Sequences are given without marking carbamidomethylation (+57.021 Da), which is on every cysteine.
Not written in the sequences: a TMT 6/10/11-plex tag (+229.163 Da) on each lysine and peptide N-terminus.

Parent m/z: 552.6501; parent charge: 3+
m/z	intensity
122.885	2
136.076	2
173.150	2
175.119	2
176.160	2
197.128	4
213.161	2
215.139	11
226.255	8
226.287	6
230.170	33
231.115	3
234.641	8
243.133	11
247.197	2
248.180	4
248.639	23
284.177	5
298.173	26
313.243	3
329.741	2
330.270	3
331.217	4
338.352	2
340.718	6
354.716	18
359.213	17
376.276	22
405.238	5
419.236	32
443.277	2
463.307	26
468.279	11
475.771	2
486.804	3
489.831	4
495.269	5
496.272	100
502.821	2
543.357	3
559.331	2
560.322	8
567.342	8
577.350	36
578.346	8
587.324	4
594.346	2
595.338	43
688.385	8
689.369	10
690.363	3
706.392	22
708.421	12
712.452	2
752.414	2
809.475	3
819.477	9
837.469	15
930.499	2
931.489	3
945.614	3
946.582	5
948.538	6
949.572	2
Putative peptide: EHVLELENSK
Conf.: 99%
Modified residues: only the fixed ones
Molecular formula: C67[13C]8H124N16[15N]2O23
Monoisotopic mass: 1654.9296 Da
Bonds covered: 9 of 9
Species: Homo sapiens
Observed mass: 1654.928 Da
Fragment annotation: internal VL 213.16, internal LE-CO 215.14, cleaved tag 230.17, internal LE 243.13, b2++ 248.64, b3++ 298.17, a1+ 331.22, b4++ 354.72, b1+ 359.21, y1+ 376.28, b5++ 419.24, y2+ 463.31, a2+ 468.28, b2+ 496.27, y3-NH3+ 560.32, a3+ 567.34, y3+ 577.35, b3+ 595.34, y4-H2O+ 688.39, y4-NH3+ 689.37, y4+ 706.39, b4+ 708.42, a5+ 809.48, y5+ 819.48, b5+ 837.47, y6-NH3+ 931.49

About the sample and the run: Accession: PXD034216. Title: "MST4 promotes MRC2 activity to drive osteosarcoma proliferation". Sample source (organism): Homo sapiens. Conditions of this sample: strain: SaOS-2; material: osteosarcoma cells; tmt mix: MST4 overexpression and empty vector control, three replicates each. Enzyme: trypsin. Mass spectrometer Orbitrap Fusion, fragmentation HCD.